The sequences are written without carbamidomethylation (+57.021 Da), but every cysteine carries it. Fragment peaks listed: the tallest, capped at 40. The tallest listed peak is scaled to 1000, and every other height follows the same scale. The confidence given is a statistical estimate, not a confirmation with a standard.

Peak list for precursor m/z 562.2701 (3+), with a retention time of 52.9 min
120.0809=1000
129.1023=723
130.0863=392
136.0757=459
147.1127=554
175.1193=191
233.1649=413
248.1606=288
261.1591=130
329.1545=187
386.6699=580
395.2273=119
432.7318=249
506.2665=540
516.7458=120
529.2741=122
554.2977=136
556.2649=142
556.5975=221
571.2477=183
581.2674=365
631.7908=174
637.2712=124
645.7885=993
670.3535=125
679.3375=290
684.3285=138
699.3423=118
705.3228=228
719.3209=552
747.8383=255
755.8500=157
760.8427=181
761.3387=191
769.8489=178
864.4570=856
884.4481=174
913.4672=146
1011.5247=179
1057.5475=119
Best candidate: NRDRDDLFEEFTK
Estimated confidence: almost certain
PTMs: none | Theoretical neutral mass: 1683.7853 Da | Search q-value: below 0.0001 | Neutral mass: 1683.788 Da | Order taken from the database: N1-D5, L7-F8
Annotated peaks: 120.0809 [imm(F)], 645.7885 [b10(2+)], 129.1023 [y1-18], 386.6699 [b6(2+)], 147.1127 [y1], 719.3209 [b11(2+)], 233.1649 [internal-LF-28], 130.0863 [y1-17], 581.2674 [b9(2+)], 248.1606 [y2], 556.5975 [prec-17(3+)], 761.3387 [b12-17(2+)], 329.1545 [b5(2+)], 760.8427 [b12-18(2+)], 769.8489 [b12(2+)], 913.4672 [y7], 556.2649 [prec-18(3+)], 261.1591 [internal-LF], 637.2712 [b10-17(2+)], 516.7458 [b8(2+)], 395.2273 [y3]

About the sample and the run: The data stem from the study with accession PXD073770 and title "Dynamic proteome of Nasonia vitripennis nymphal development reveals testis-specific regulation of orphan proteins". Sample from Nasonia vitripennis. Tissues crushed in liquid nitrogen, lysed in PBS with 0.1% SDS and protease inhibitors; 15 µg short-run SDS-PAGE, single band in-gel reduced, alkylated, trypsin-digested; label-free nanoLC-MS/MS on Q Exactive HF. Digest: trypsin. Instrument: Q Exactive HF.